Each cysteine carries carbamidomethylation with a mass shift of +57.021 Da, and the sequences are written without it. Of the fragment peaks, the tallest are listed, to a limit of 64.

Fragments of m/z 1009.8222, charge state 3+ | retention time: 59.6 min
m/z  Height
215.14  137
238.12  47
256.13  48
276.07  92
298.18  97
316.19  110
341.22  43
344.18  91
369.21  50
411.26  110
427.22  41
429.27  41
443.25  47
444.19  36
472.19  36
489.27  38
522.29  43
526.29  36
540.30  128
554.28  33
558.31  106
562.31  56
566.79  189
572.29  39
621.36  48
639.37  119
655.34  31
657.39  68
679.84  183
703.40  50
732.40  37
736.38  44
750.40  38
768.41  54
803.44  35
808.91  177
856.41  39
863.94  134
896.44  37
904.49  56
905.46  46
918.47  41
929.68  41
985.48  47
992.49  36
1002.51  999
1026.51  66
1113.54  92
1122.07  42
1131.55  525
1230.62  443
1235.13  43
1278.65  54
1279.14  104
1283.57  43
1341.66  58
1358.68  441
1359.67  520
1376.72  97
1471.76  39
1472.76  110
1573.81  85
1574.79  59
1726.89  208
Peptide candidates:
  DCPVSNINNSSIPSALPEPMTASEAAARK - probable
From protein: BMP-2-inducible protein kinase (BMP2K, Q9NSY1)
Protein's organism: Homo sapiens
Marked peaks: 238.12 -> internal PSA-H2O | 256.13 -> internal PSA | 276.07 -> b2 | 298.18 -> internal SIP | 369.21 -> internal IPSA | 444.19 -> a4 | 472.19 -> b4 | 566.79 -> y11²⁺ | 679.84 -> y13²⁺ | 732.40 -> y7 | 736.38 -> y14²⁺ | 803.44 -> y8 | 863.94 -> y17²⁺ | 904.49 -> y9 | 1235.13 -> y24²⁺ | 1278.65 -> y25²⁺ | 1283.57 -> b12-H2O | 1341.66 -> y13-NH3 | 1358.68 -> y13 | 1359.67 -> y13 iso1 | 1376.72 -> y27²⁺ | 1471.76 -> y14 | 1726.89 -> y17

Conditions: Sample origin: Homo sapiens. Sample conditions: strain: U2OS; treatment: hydroxyurea; time: 2 h; extract: His10-SUMO-2 conjugate purification (denaturing). Proteins were subjected to digestion with trypsin. Fragmentation | HCD.